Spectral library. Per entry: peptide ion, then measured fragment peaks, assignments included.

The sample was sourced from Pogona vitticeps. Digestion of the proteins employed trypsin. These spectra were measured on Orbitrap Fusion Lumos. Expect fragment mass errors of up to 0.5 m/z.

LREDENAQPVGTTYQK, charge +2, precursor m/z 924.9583
438.42 | 11% (y3 or y8-H2O^2); 688.52 | 10%; 697.42 | 26% (y6); 747.32 | 13%;
796.58 | 9% (y7); 802.69 | 10%; 815.25 | 10%; 828.53 | 13% (b7);
843.31 | 10%; 857.01 | 10%; 867.64 | 12%; 873.54 | 9%;
875.55 | 17% (y8-H2O); 893.51 | 68% (y8); 902.73 | 10%; 907.70 | 13%;
916.20 | 35% (prec-H2O^2); 938.53 | 9% (b8-H2O); 956.48 | 100% (b8); 979.62 | 9%;
1003.48 | 13%; 1041.85 | 9%; 1061.19 | 12%; 1068.45 | 10%;
1075.81 | 12%; 1083.73 | 10%; 1120.64 | 10%; 1124.60 | 26%;
1152.66 | 45% (b10); 1197.54 | 11%; 1209.70 | 16% (b11); 1221.60 | 9%;
1283.64 | 10%; 1303.61 | 10%; 1310.71 | 15% (b12); 1393.78 | 9% (b13-H2O);
1411.77 | 18% (b13); 1546.79 | 16% (a14); 1574.84 | 24% (b14); 1702.86 | 17% (b15)
ID confidence: confident

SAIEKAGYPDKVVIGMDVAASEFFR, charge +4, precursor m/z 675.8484
469.38 | 15% (y3); 598.39 | 16% (y4); 630.45 | 12% (b12^2); 648.48 | 14%;
655.38 | 11%; 657.50 | 18% (b7); 659.20 | 13%; 667.48 | 16%;
671.22 | 19%; 685.42 | 40% (y5); 705.14 | 15%; 707.67 | 11%;
712.56 | 19%; 714.48 | 12%; 736.29 | 12%; 738.39 | 18% (y6-H2O);
744.83 | 12%; 750.27 | 16%; 756.38 | 55% (y6); 758.56 | 12%;
768.72 | 19%; 772.51 | 15%; 780.18 | 17%; 785.87 | 12%;
796.23 | 14%; 799.40 | 12%; 807.57 | 12%; 809.68 | 19%;
815.51 | 16%; 817.58 | 12%; 820.46 | 32% (b8); 827.48 | 49% (y7);
830.51 | 16% (b16^2); 842.69 | 12%; 867.19 | 17%; 888.25 | 100% (b17^2);
893.51 | 13%; 928.59 | 12%; 938.31 | 16%; 955.52 | 18%
ID confidence: confident

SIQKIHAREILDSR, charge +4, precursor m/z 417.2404
173.12 | 38% (a2); 175.23 | 9% (y1); 240.16 | 8%; 246.26 | 7%;
262.15 | 32% (y2); 347.04 | 12%; 377.20 | 8% (y3); 384.12 | 7%;
385.34 | 8%; 389.38 | 7%; 393.27 | 7%; 396.26 | 8%;
399.11 | 8%; 407.84 | 9%; 409.08 | 11%; 412.02 | 6%;
446.50 | 8%; 464.98 | 13%; 466.14 | 7%; 473.75 | 21%;
477.87 | 10%; 480.34 | 21% (y8^2); 483.55 | 100% (y12-H2O^3); 489.37 | 10% (y12^3);
490.33 | 7%; 507.48 | 19%; 515.40 | 7%; 521.47 | 15%;
522.43 | 8%; 532.12 | 7% (b9^2); 539.45 | 12%; 548.94 | 27% (y9^2);
559.40 | 15%; 594.10 | 29%; 594.93 | 9%; 605.54 | 27% (y10^2);
669.55 | 17% (y11^2); 698.40 | 7%; 835.44 | 9%; 948.63 | 10%
ID confidence: confident

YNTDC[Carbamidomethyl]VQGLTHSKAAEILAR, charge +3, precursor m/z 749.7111
233.16 | 7%; 278.17 | 17% (b2); 560.11 | 11%; 599.23 | 13% (y11^2);
652.15 | 7%; 666.13 | 13%; 672.50 | 10% (y6); 684.18 | 39% (y13^2);
689.47 | 8%; 690.25 | 11%; 713.46 | 9%; 732.58 | 11%;
739.52 | 31%; 743.78 | 45% (prec-H2O^3); 788.60 | 7%; 797.77 | 28% (y15^2);
806.28 | 7%; 840.68 | 7%; 847.78 | 7%; 863.66 | 7%;
868.74 | 9% (y16-H2O^2); 871.58 | 10% (y8); 877.73 | 50% (y16^2); 885.18 | 45%;
904.70 | 9%; 911.31 | 6%; 926.28 | 7% (y17-H2O^2); 935.27 | 54% (y17^2);
958.66 | 14% (y9); 969.31 | 7%; 976.77 | 17% (y18-H2O^2); 985.76 | 100% (y18^2);
990.78 | 7%; 1033.78 | 13% (y19-H2O^2); 1042.72 | 23% (y19^2); 1047.85 | 8%;
1048.66 | 11%; 1095.65 | 11% (y10); 1196.69 | 11% (y11); 1366.80 | 9% (y13)
ID confidence: confident